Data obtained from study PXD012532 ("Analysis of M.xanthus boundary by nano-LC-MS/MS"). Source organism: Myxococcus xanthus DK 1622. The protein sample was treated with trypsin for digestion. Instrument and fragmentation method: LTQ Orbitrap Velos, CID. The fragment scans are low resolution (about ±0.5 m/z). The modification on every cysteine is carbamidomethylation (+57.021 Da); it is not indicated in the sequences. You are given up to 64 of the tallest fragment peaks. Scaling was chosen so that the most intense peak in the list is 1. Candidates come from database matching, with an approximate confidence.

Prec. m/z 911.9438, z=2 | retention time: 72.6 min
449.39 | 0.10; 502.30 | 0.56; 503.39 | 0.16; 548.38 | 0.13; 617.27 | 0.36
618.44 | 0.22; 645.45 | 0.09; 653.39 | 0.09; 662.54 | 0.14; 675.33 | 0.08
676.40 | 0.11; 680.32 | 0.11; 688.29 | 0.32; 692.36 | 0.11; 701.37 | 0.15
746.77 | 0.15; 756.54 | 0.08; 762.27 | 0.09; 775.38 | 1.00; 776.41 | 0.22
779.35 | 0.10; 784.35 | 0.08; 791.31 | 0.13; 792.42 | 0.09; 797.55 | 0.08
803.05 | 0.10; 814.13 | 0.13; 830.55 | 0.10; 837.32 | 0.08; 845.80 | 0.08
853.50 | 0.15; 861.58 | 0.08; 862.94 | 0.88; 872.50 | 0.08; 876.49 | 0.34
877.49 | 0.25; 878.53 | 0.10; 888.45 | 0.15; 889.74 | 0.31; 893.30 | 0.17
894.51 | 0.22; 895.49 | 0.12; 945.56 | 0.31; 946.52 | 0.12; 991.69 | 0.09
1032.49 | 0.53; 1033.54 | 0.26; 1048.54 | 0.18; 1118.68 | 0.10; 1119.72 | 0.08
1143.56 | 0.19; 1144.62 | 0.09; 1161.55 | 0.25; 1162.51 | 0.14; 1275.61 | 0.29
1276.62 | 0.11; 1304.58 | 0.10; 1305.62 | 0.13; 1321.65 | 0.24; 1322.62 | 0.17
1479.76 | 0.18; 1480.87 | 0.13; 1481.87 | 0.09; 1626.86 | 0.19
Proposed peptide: VPFGFNESGLSADAQQR
P(correct): 99%
PTMs: none; Monoisotopic mass: 1821.8646 Da; Matched intensity: 55%; Backbone bonds with an ion: 11 of 16; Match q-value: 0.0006; Protein: OmpA family protein (MXAN_5152, Q1D218); Location: 148-164; Cleavage: one end was not made by the enzyme
Annotation: 502.30 y_4, 617.27 y_5, 688.29 y_6, 775.38 y_7, 888.45 y_8, 945.56 y_9, 1032.49 y_10, 1161.55 y_11, 1275.61 y_12, 1479.76 y_14, 1626.86 y_15, 814.13 y_15^2, 548.38 b_5, 791.31 b_7, 1048.54 b_10, 1321.65 b_13, 1143.56 y_11-H2O, 1304.58 b_13-NH3, 503.39 y_4 iso1, 776.41 y_7 iso1, 946.52 y_9 iso1, 1033.54 y_10 iso1, 1144.62 y_11-H2O iso1, 1162.51 y_11 iso1, 1276.62 y_12 iso1, 1322.62 b_13 iso1, 1480.87 y_14 iso1